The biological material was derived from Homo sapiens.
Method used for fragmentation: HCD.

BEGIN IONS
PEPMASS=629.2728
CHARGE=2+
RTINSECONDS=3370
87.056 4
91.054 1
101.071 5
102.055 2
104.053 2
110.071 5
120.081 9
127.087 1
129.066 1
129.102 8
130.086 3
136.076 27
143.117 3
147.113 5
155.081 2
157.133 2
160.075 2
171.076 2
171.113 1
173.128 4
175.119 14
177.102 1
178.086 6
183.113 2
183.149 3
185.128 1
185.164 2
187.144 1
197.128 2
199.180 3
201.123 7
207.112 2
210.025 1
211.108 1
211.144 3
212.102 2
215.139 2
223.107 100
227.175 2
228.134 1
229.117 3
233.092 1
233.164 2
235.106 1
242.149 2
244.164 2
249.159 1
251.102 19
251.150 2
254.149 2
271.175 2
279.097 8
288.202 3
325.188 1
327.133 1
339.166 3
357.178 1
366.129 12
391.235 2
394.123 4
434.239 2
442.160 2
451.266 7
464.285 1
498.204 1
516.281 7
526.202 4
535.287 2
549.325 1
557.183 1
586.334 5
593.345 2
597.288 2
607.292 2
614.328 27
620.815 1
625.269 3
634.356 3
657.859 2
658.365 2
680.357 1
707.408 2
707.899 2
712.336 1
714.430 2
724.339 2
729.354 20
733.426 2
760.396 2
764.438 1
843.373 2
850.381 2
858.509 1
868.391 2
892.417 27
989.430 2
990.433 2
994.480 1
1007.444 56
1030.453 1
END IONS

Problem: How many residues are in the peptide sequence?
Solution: Number of residues: 9.

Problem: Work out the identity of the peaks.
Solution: 136.076 [immonium Y], 175.119 [y1], 223.107 [a2], 233.092 [b2-H2O], 251.102 [b2], 271.175 [y2-NH3], 279.097 [internal YN[Deamidated]], 288.202 [y2], 327.133 [internal YY], 366.129 [b3], 394.123 [internal N[Deamidated]YD], 434.239 [y3-NH3], 442.160 [internal YN[Deamidated]Y], 451.266 [y3], 557.183 [internal YN[Deamidated]YD], 614.328 [y4], 729.354 [y5], 892.417 [y6], 989.430 [y7-H2O], 990.433 [y7-H2O 13C], 1007.444 [y7]

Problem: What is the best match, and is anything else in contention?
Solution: SYN[Deamidated]YDYYIR (99%)

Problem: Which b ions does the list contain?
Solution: b2 and b3.

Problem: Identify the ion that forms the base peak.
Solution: m/z 223.107: a2, the first 2 residues (SY), charge 1+, minus CO.

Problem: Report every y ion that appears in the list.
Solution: y1, y2, y3, y4, y5, y6 and y7.